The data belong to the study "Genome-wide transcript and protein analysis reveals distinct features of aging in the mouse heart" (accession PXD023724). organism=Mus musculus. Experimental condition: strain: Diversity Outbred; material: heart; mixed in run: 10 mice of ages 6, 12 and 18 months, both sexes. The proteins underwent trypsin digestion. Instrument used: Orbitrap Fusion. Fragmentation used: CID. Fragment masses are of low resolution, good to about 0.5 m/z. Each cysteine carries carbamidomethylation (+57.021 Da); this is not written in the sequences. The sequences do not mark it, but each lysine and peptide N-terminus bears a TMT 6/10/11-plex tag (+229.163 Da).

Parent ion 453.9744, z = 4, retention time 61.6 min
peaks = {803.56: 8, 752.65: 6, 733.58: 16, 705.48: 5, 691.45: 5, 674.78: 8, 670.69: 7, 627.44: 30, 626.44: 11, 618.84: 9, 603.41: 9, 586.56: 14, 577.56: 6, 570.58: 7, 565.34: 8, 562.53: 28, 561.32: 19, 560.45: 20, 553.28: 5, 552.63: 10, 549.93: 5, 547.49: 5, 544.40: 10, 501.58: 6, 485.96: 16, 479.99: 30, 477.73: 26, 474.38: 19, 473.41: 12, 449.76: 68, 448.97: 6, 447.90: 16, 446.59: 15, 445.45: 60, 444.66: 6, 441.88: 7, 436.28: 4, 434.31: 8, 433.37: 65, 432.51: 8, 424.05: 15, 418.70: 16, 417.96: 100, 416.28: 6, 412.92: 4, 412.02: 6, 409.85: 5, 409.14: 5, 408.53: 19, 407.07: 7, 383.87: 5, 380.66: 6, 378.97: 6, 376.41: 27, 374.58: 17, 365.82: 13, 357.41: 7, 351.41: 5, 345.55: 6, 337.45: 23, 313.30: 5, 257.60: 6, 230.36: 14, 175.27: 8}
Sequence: not identified
Measured neutral mass: 1811.868 Da